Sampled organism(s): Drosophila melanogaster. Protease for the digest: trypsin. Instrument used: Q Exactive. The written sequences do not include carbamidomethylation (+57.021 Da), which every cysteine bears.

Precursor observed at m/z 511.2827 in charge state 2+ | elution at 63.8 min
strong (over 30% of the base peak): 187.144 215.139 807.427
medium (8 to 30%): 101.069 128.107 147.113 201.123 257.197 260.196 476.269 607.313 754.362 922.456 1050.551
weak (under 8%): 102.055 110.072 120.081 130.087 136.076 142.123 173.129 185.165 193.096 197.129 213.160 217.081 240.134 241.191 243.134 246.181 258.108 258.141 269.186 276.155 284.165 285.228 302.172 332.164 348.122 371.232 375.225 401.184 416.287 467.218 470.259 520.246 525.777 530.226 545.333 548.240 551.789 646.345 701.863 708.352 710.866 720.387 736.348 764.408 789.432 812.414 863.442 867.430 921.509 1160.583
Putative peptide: TLSLMSEIK
Estimated probability: 0.99
Modified residues: none | Mass error: -1.6 ppm | Explained intensity: 61% | Neutral mass: 1020.551 Da
Fragment assignments: {"y1 +K": 147.113, "y2 +I": 260.196, "y4 +SE": 476.269, "y5 +M": 607.313, "y6 +L": 720.387, "y7 +S": 807.427, "b2 +TL": 215.139, "b3 +S": 302.172, "y1-NH3": 130.087, "y3-H2O": 371.232, "b2-H2O": 197.129, "b3-H2O": 284.165, "a2": 187.144, "internal-LS-CO": 173.129, "internal-LS": 201.123, "internal-SE": 217.081, "internal-SLM": 332.164, "internal-MSE": 348.122, "imm(E)": 102.055}
Looks chimeric with: IELQKDDFEGLVK, 3+, precursor 511.94. Ions: b2 243.134, y2 246.181, y4 416.287, y5 545.333, y8 922.456, y9 1050.551